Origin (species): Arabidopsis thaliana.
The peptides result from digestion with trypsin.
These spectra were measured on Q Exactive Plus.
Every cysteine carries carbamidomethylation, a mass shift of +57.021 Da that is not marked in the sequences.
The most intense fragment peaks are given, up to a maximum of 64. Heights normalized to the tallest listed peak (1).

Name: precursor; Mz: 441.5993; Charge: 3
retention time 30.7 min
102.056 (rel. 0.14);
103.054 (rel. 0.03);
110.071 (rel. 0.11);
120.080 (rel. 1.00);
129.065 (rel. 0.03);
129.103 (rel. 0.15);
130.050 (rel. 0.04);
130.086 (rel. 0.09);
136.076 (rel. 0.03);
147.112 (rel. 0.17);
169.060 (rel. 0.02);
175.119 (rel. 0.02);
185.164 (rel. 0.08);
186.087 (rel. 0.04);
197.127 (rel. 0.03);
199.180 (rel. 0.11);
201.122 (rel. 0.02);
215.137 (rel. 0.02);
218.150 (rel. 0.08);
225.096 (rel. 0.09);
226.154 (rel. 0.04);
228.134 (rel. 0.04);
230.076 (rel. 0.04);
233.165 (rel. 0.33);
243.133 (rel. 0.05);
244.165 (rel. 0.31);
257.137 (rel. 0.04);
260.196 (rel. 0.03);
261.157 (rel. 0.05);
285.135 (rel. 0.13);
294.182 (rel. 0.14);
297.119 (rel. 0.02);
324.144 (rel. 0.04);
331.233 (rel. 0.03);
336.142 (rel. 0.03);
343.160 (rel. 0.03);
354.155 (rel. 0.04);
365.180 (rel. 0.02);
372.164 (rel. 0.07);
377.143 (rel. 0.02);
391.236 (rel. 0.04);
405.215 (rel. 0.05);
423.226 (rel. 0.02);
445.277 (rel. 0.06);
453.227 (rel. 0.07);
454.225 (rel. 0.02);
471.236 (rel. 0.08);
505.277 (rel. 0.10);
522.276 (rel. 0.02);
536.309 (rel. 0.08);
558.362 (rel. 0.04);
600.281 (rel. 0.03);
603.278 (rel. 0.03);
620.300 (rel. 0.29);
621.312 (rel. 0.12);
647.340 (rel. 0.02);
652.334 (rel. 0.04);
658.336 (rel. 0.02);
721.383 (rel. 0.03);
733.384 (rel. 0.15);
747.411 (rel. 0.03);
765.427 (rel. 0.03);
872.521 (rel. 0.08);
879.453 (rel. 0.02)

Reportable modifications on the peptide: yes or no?
No modification to report.

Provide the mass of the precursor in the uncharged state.
A neutral mass of 1321.776 Da follows from (m/z − 1.00728) × 3.

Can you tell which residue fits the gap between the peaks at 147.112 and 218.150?
They sit 71.038 apart, and that matches alanine (A) (residue mass 71.037).

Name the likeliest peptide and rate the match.
LISHGGSLLNLAK (confident)

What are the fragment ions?
H immonium at 110.071, y1-H2O+ at 129.103, y1-NH3+ at 130.086, y1+ at 147.112, a2+ at 199.180, y2-NH3+ at 201.122, y2+ at 218.150, y3+ at 331.233, y4+ at 445.277, y5+ at 558.362, b7+ at 652.334, b8-H2O+ at 747.411, b8+ at 765.427, y9+ at 872.521
Likely also present: HFSVEGQLEFK, charge 3, m/z 440.89; its peaks: b2+ at 285.135, y2+ at 294.182, b3+ at 372.164, y3+ at 423.226, b4+ at 471.236, y4+ at 536.309, b5+ at 600.281, y6+ at 721.383